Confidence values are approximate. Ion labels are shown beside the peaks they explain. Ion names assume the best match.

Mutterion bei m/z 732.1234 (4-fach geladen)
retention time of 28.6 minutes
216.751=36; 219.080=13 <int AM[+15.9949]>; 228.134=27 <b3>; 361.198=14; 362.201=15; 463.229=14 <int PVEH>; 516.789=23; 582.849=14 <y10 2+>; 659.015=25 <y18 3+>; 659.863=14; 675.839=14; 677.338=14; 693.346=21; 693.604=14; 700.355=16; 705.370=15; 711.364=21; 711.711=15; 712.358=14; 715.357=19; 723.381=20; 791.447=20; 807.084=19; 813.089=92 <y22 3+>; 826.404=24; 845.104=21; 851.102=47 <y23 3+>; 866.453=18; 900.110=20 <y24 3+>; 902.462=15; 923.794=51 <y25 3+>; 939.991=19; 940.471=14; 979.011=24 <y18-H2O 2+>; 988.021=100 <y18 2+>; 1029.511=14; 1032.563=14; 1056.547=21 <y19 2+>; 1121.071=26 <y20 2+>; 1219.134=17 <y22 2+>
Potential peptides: {"GVAM[+15.9949]NPVEHP[+15.9949]FGGGNHQHIGKPSTIRR": 0.15, "GVAM[+15.9949]NPVEHPFGGGNH[+15.9949]QHIGKPSTIRR": 0.10}

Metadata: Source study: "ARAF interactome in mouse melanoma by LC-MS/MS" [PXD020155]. The sample was prepared from Mus musculus. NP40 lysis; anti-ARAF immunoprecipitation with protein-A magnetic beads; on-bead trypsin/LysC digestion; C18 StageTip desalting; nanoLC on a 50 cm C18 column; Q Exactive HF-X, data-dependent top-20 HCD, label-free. Sample details: strain: NRAS-mutated mouse melanoma cells; material: cultured melanoma cells; medium: HAM F-12 with 10% fetal bovine serum; extract: anti-ARAF immunoprecipitation, on-bead tryptic digest. Digestion of the proteins employed trypsin. Recorded with HCD fragmentation (instrument: Q Exactive HF-X).